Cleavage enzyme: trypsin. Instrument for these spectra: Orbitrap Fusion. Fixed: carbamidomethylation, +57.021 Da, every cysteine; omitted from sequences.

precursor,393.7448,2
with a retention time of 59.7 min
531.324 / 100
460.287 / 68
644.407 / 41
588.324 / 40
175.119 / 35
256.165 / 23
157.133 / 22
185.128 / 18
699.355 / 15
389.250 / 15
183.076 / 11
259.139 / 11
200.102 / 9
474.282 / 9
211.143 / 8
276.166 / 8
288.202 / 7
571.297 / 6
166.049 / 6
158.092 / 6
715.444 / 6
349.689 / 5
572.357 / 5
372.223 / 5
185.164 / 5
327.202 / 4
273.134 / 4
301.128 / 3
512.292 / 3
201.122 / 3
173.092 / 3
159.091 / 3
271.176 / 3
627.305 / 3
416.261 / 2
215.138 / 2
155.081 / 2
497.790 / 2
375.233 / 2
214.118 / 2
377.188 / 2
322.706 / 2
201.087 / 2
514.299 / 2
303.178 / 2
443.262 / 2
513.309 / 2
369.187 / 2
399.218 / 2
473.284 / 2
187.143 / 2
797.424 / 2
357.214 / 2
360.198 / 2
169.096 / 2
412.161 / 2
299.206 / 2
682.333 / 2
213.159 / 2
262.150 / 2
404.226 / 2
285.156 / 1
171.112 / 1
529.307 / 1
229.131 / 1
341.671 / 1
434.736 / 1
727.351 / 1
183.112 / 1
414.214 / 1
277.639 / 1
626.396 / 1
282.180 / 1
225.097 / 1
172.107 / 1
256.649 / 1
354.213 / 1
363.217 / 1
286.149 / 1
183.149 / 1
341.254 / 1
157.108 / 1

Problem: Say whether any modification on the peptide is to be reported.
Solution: None to report.

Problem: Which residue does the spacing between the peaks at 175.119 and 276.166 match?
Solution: With a residue mass of 101.048, threonine (T) matches the gap of 101.047.

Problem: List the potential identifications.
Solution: AALAALTR
P(correct): 99%
Other possibilities: none

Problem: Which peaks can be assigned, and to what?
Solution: 157.11 y1-H2O | 157.13 AL-CO internal | 158.09 y1-NH3 | 175.12 y1 | 185.13 AL internal | 187.14 LT-CO internal | 215.14 LT internal | 256.17 b3 | 259.14 y2-NH3 | 276.17 y2 | 299.21 a4 | 322.71 y6²⁺ | 327.20 b4 | 357.21 AALT internal | 372.22 y3-NH3 | 389.25 y3 | 443.26 y4-NH3 | 460.29 y4 | 513.31 y5-H2O | 514.30 y5-NH3 | 531.32 y5 | 626.40 y6-H2O | 644.41 y6 | 715.44 y7

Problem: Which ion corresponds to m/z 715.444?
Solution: m/z 715.444 represents y7, namely the last 7 residues (ALAALTR), charge 1+.